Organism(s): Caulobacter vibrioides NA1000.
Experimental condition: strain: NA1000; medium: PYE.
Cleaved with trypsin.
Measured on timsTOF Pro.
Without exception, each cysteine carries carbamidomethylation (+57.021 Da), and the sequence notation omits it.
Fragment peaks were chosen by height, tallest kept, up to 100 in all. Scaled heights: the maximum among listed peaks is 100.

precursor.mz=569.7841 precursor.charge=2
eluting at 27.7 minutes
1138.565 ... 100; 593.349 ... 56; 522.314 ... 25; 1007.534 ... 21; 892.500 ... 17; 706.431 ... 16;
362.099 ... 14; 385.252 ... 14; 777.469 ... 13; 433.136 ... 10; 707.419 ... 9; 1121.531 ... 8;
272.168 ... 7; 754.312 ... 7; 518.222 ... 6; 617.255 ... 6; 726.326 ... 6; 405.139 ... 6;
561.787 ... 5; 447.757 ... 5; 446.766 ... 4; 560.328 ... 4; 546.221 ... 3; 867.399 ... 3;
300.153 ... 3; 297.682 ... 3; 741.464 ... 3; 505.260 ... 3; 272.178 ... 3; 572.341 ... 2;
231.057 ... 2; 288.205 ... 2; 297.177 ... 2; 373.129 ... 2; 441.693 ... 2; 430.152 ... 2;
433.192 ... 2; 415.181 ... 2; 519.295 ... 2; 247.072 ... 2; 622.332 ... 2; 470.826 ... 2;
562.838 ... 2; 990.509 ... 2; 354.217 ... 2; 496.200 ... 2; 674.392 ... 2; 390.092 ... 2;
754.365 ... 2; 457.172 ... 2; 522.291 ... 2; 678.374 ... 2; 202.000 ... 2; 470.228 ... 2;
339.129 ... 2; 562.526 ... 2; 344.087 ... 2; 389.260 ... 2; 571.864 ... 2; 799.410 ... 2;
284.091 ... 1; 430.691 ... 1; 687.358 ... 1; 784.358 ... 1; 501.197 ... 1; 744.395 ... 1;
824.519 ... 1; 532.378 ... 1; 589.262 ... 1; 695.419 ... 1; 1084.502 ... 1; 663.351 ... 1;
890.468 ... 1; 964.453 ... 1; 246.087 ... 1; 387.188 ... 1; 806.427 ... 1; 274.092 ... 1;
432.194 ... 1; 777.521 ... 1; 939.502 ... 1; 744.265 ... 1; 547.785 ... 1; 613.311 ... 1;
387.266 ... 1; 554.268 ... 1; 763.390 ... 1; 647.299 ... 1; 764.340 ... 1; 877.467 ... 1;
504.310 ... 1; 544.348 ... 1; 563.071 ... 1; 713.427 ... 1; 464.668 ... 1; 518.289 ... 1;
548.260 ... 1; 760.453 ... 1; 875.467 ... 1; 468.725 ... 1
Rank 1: MDDALAHLPR (prob. 99%)
Modified residues: none
Chemical formula: C48H79N15O15S
Calculated monoisotopic mass: 1137.5601 Da
Mass error: -5.6 ppm
Share of listed intensity explained: 70%
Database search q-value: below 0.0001
Source protein: Bifunctional protein HldE (hldE, Q9A2C5)
Protein positions: 1-10
Protein's organism: Caulobacter vibrioides
Precursor neutral mass: 1137.554 Da
Marked peaks:
b2+ 247.07
y2+ 272.17
y5++ 297.18
internal DAL 300.15
b3-H2O+ 344.09
b3+ 362.10
y3+ 385.25
a4+ 405.14
internal DDAL 415.18
b4+ 433.14
a5+ 518.22
y4+ 522.31
b5+ 546.22
a6+ 589.26
y5+ 593.35
b6+ 617.26
y6+ 706.43
b7+ 754.31
y7-NH3+ 760.45
y7+ 777.47
b8+ 867.40
y8-NH3+ 875.47
y8+ 892.50
b9+ 964.45
y9-NH3+ 990.51
y9+ 1007.53
precursor+ 1138.57